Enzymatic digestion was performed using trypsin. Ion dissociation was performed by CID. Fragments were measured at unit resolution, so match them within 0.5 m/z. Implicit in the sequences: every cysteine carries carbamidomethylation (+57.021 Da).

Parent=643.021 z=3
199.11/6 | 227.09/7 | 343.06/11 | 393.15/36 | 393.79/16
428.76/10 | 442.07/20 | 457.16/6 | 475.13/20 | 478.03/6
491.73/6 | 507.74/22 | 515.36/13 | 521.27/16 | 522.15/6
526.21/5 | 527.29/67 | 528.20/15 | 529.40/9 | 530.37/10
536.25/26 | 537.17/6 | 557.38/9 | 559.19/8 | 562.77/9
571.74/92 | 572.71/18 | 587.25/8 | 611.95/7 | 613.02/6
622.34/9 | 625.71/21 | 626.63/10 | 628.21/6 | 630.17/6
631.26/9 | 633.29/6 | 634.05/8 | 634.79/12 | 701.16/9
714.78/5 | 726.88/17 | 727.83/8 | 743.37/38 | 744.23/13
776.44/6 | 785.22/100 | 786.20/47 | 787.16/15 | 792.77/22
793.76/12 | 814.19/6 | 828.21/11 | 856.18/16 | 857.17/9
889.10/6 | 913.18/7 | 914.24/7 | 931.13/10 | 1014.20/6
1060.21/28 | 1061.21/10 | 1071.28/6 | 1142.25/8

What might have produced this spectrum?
{"ASLAVGSDIVSAAPNVSLQK": "99%"}

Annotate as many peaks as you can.
343.06 is b4, 393.15 is y7²⁺, 428.76 is y8²⁺, 442.07 is b5, 475.13 is y4, 491.73 is b11-H2O²⁺, 507.74 is y10²⁺, 527.29 is b12-H2O²⁺, 536.25 is b12²⁺, 557.38 is y11²⁺, 562.77 is b13-H2O²⁺, 571.74 is b13²⁺, 701.16 is b8, 714.78 is y14²⁺, 726.88 is b16²⁺, 743.37 is y15²⁺, 785.22 is y7, 786.20 is y7 iso1, 792.77 is y16²⁺, 814.19 is b9, 828.21 is y17²⁺, 856.18 is y8, 857.17 is y8 iso1, 913.18 is b10, 1071.28 is b12

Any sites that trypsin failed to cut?
No, none.

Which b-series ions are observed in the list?
b4, b5, b8, b9, b10, b12, b13 and b16.

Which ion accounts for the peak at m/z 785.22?
m/z 785.22 is y7: the last 7 residues (PNVSLQK), charge 1+.